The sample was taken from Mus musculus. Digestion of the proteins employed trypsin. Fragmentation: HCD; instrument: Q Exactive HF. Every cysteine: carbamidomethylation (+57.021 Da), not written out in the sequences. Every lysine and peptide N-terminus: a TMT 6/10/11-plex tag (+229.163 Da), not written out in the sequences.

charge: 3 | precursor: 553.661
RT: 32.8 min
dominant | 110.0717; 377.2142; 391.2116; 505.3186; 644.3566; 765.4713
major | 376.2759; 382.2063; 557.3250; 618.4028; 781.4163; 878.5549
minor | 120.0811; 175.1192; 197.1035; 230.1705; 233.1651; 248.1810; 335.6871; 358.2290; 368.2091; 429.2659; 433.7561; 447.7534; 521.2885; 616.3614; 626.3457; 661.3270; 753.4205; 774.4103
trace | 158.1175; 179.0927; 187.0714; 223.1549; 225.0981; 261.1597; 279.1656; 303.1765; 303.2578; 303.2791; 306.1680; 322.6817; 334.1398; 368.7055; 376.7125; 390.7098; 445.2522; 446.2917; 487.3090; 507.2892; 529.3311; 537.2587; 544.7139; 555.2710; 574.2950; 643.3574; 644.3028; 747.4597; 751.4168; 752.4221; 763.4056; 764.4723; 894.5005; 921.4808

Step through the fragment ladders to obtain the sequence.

Precursor m/z 553.661 at 3+ works out to 1657.961 Da neutral mass.

y ladder (C-terminus first), start = water + proton (19.018):
y1 376.2759: +357.2581 = K(+229.16)
y2 505.3186: +129.0427 = E
y3 618.4028: +113.0842 = L/I
y4 765.4713: +147.0685 = F
y5 878.5549: +113.0836 = L/I
Subtracting the last y ion from MH+: 780.41 = a stretch that the mass alone does not identify

b-ion series, N-terminus onward, starting at 1.007 (a proton):
b1 358.2290: +357.2217 = Q with the terminal +229.16
b2 429.2659: +71.0369 = A
b3 557.3250: +128.0591 = Q
b4 644.3566: +87.0316 = S
b5 781.4163: +137.0597 = H
b6 894.5005: +113.0842 = L/I

The match is QAQSHIFIEK (calculated mass 1657.956 Da). The ladders do not distinguish L from I.

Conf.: 0.99
Annotation:
110.0717: Imm-H
120.0811: Imm-F
197.1035: internal-SH-CO
225.0981: internal-SH
230.1705: cleaved tag
233.1651: internal-IF-CO
261.1597: internal-IF
358.2290: b1
376.2759: y1
382.2063: b5-H2O++
391.2116: b5++
429.2659: b2
447.7534: b6++
487.3090: y2-H2O
505.3186: y2
521.2885: b7++
529.3311: a3
557.3250: b3
616.3614: a4
618.4028: y3
626.3457: b4-H2O
644.3566: b4
747.4597: y4-H2O
753.4205: a5
763.4056: b5-H2O
765.4713: y4
781.4163: b5
878.5549: y5
894.5005: b6